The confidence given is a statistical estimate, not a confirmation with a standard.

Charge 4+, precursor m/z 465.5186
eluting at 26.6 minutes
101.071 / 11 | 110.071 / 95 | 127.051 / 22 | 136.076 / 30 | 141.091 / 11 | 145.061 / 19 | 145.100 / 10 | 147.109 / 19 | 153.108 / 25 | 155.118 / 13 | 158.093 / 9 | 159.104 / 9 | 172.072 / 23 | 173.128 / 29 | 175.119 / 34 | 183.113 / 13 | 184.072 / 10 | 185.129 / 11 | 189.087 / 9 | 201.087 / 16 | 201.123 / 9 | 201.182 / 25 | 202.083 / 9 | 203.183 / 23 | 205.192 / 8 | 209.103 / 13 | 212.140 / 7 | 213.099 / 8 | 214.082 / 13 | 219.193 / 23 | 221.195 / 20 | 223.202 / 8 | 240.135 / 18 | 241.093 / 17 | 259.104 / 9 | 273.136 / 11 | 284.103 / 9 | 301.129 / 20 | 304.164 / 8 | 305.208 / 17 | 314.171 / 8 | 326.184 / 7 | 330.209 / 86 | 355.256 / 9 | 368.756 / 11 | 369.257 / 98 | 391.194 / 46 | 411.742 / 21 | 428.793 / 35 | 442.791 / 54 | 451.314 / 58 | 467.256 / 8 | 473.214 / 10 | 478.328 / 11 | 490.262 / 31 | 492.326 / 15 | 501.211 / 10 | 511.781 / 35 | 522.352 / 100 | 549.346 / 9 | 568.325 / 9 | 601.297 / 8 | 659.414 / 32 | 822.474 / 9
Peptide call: (itraq8)-K(itraq8)FVGGSGQVSER
Match confidence: 99%
Precursor mass error: -3.7 ppm | Matched intensity: 25% | Residues the ladder does not order: S6-Q8
Peak assignments:
* 101.071 = Imm-Q
* 158.093 = y1-NH3
* 175.119 = y1
* 184.072 = internal GGS-H2O
* 202.083 = internal GGS
* 259.104 = internal GGSG
* 304.164 = y2
* 369.257 = b1++
* 391.194 = y3
* 442.791 = b2++
* 490.262 = y4
* 492.326 = b3++
* 549.346 = b5++
* 601.297 = y5-NH3

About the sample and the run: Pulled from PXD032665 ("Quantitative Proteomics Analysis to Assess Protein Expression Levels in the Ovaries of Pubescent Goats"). The sample comes from Capra hircus. Conditions of this sample: strain: Anhui white goat; material: ovary; itraq mix: prepubertal and pubertal ovaries. The protease here was trypsin. Acquisition was done on Q Exactive HF.